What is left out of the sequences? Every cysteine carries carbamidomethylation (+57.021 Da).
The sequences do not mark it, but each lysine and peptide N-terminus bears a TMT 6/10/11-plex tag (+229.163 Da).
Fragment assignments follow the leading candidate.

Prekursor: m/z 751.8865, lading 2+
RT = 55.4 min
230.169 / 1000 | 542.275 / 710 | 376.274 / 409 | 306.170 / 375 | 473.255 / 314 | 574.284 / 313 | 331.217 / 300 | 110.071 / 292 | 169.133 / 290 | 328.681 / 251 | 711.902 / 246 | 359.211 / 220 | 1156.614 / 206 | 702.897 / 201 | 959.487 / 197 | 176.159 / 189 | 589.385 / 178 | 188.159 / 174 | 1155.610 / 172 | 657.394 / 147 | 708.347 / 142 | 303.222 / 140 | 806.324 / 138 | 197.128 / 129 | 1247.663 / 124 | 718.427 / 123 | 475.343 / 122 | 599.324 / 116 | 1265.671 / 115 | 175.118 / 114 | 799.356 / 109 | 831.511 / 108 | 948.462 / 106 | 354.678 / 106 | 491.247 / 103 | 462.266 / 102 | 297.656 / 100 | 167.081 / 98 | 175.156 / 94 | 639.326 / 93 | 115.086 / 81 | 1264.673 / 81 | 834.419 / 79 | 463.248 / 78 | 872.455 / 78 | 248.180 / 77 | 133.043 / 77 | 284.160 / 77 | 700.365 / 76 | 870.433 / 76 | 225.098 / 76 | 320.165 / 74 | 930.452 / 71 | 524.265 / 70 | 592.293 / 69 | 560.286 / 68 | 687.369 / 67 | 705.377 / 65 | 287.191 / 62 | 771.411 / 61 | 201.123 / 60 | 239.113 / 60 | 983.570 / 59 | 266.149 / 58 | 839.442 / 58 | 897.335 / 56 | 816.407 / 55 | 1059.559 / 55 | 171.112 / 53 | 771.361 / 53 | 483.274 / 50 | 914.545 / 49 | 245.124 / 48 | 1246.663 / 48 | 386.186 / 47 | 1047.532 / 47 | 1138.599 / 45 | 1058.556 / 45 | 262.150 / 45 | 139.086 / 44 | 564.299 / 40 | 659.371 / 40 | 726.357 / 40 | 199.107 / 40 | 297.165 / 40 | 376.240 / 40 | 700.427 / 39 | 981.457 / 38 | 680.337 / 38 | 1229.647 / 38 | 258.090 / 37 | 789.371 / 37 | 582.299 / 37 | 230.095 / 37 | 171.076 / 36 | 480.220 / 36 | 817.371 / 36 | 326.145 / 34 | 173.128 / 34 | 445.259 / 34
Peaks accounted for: C(cam) immonium (133.043) | intact tag (230.169) | a1 (303.222) | b1 (331.217) | y1 (376.274) | a2 (463.248) | y2 (475.343) | b2 (491.247) | b3-H3PO4 (574.284) | y3 (589.385) | b4-H3PO4 (687.369) | prec-H3PO4++ (702.897) | y4 (718.427) | b5-H3PO4 (816.407) | y5 (831.511) | y6-H3PO4 (914.545) | b6-H3PO4 (930.452)
Putative peptide: TCT[+79.9663]LENVK
Confidence: 99%
Also possible: none found
Theoretical neutral mass: 1501.7617 Da
Precursor error: -2.2 ppm
Explained intensity: 29%
Bonds covered: 7 of 7
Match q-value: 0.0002
Taxon: Homo sapiens

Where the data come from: The sample was prepared from Homo sapiens. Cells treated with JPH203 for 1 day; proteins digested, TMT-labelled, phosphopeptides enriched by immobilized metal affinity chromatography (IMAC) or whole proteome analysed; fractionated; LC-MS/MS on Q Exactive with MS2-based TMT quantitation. Sample details: strain: KKU-100; material: biliary tract cancer cells; extract: IMAC phosphopeptide enrichment. Enzyme: trypsin. MS used: Q Exactive.